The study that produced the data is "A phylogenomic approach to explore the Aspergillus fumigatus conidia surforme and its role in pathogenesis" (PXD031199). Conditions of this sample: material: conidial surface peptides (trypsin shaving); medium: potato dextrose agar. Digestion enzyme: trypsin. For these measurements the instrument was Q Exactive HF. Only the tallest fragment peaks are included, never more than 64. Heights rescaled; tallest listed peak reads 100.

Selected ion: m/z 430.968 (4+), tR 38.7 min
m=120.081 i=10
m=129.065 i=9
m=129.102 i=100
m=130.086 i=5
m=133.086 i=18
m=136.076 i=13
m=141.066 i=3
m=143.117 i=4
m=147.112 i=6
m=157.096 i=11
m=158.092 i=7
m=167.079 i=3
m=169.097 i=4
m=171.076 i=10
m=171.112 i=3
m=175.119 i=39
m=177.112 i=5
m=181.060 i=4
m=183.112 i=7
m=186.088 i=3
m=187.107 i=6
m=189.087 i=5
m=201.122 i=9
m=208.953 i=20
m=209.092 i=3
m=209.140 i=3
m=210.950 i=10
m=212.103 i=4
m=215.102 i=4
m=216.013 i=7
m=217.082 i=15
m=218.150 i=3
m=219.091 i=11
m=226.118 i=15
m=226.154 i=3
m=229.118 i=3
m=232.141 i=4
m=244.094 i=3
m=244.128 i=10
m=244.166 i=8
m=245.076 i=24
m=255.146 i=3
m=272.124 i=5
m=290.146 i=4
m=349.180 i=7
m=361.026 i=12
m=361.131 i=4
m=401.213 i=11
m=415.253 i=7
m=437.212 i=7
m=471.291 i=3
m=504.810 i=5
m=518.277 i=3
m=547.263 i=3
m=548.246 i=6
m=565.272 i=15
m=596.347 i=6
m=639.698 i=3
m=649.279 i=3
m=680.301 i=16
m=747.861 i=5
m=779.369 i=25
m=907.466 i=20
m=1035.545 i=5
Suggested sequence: AGVDEVDKKVDQFDR
Confidence: 0.99
Formula: C73H117N21O27
Calculated mass: 1719.8428 Da
Cleavages seen: 9 of 14
Observed mass: 1719.843 Da
Stretches of unproven order: A1-G2, V3-D7
Fragment assignments: 175.119 -> y1; 779.369 -> y6; 907.466 -> y7; 680.301 -> y5; 565.272 -> y4; 120.081 -> F immonium; 129.065 -> b2; 437.212 -> y3; 158.092 -> y1-NH3; 548.246 -> y4-NH3; 1035.545 -> y8; 272.124 -> internal GVD; 290.146 -> y2; 518.277 -> y8 2+; 547.263 -> y4-H2O; 471.291 -> internal VDKK